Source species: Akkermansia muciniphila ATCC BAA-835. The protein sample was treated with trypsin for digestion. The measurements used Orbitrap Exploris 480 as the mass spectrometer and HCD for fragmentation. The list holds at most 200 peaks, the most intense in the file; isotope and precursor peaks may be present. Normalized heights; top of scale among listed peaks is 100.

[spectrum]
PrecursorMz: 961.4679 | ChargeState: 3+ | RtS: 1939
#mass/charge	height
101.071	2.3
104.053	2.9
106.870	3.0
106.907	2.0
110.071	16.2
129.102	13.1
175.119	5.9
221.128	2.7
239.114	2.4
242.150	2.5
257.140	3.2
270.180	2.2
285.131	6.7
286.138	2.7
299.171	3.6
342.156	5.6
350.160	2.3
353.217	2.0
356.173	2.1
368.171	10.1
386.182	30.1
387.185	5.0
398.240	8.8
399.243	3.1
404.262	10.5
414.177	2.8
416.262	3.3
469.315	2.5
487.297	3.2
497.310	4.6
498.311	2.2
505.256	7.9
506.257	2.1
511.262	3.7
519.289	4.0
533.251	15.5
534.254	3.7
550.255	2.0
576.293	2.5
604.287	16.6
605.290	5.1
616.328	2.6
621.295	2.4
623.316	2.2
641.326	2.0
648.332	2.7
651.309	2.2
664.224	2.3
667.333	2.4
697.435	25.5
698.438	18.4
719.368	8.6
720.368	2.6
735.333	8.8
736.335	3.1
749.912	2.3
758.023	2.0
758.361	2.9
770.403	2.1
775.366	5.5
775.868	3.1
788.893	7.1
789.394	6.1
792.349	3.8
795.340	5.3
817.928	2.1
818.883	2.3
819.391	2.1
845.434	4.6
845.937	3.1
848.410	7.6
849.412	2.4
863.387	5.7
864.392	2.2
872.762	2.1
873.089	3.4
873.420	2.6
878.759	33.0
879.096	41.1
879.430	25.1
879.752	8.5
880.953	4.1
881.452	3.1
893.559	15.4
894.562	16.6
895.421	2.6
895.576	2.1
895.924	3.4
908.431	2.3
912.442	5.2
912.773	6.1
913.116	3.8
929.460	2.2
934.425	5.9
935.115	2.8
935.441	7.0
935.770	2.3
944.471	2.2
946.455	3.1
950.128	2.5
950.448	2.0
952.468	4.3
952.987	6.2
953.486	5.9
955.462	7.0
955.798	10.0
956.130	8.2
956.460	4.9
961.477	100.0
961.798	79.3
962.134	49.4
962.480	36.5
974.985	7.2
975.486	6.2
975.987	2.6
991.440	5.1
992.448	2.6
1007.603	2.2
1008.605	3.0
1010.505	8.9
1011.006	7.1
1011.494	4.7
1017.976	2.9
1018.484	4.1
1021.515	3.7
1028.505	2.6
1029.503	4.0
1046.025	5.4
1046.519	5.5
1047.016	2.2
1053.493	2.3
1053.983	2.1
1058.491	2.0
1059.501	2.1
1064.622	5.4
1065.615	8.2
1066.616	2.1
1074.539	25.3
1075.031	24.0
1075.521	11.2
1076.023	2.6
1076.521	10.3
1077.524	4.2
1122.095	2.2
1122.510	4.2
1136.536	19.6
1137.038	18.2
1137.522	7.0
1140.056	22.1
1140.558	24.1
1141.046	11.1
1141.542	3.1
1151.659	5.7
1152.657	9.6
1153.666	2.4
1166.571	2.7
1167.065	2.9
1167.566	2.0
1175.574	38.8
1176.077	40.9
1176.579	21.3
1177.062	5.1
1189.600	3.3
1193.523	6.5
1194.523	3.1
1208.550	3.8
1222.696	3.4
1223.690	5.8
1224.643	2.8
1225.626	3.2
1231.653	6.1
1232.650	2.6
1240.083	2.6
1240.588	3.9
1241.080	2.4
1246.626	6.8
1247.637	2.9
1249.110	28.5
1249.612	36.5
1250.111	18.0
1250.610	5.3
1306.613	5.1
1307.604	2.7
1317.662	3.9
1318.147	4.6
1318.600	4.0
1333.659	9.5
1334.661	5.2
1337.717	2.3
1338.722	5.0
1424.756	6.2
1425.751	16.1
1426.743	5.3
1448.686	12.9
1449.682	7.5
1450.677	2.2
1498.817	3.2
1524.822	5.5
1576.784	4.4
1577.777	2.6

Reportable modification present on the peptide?
No, nothing to report.

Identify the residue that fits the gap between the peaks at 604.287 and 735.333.
Gap: 131.046 | Match: methionine (M) | Residue mass: 131.040

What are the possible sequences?
FTHFAMGAAGMALKDSGLDLEAEDKTR
Certainty: 99%

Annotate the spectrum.
879.096 → y25³⁺ isotope
1176.077 → y23²⁺ isotope
1175.574 → y23²⁺
1249.612 → y24²⁺ isotope
878.759 → y25³⁺
386.182 → b3
1249.110 → y24²⁺
1074.539 → y21²⁺
879.430 → y25³⁺ 2nd isotope
1140.558 → y22²⁺ isotope
1075.031 → y21²⁺ isotope
1140.056 → y22²⁺
1176.579 → y23²⁺ 2nd isotope
1250.111 → y24²⁺ 2nd isotope
604.287 → b5
110.071 → H immonium
533.251 → b4
1448.686 → y13
404.262 → y3
368.171 → b6²⁺
955.798 → precursor-H2O³⁺ isotope
1333.659 → y12
1010.505 → y19²⁺
735.333 → b6
719.368 → y6
956.130 → precursor-H2O³⁺ 2nd isotope
505.256 → a4
848.410 → y7
1449.682 → y13 isotope
974.985 → y18²⁺
1011.006 → y19²⁺ isotope
788.893 → y14²⁺
955.462 → precursor-H2O³⁺
1246.626 → y11
1193.523 → b12
975.486 → y18²⁺ isotope
789.394 → y14²⁺ isotope
912.773 → y26³⁺ isotope
175.119 → y1
934.425 → b9
863.387 → b8
775.366 → b15²⁺
1046.519 → y20²⁺ isotope
1046.025 → y20²⁺
1250.610 → y24²⁺ 3rd isotope
1334.661 → y12 isotope
912.442 → y26³⁺
991.440 → b10
605.290 → b5 isotope
1306.613 → b13
387.185 → b3 isotope
956.460 → precursor-H2O³⁺ 3rd isotope
845.434 → y15²⁺
1576.784 → y14
880.953 → y16²⁺
519.289 → y4
792.349 → b7
534.254 → b4 isotope
895.924 → b18-NH3²⁺ isotope
1189.600 → y10
881.452 → y16²⁺ isotope
1194.523 → b12 isotope
845.937 → y15²⁺ isotope
736.335 → b6 isotope
775.868 → b15²⁺ isotope
104.053 → M immonium
1167.065 → y23-H2O²⁺ isotope
1247.637 → y11 isotope
221.128 → a2
648.332 → y5
1166.571 → y23-H2O²⁺
286.138 → GLD internal
992.448 → b10 isotope
895.421 → b18-NH3²⁺
720.368 → y6 isotope
1577.777 → y14 isotope
975.987 → y18²⁺ 2nd isotope
576.293 → a5
667.333 → y12²⁺
239.114 → TH internal
849.412 → y7 isotope
818.883 → b16²⁺
864.392 → b8 isotope
944.471 → y8-NH3
1450.677 → y13 2nd isotope
1047.016 → y20²⁺ 2nd isotope
506.257 → a4 isotope
1059.501 → y9-NH3
356.173 → HFA internal
819.391 → b16²⁺ isotope
1167.566 → y23-H2O²⁺ 2nd isotope
Further peaks fit a co-eluting peptide: VGIQVSDASGNPVPLAQLR/2 at m/z 961.03, with b3 270.180, b4 398.240, y3 416.262, y4 487.297, b5 497.310, y6 697.435, b8 770.403, y8 893.559, y9 1007.603, b11 1028.505, y10 1064.622, y11 1151.659, y12 1222.696, y13 1337.717, y14 1424.756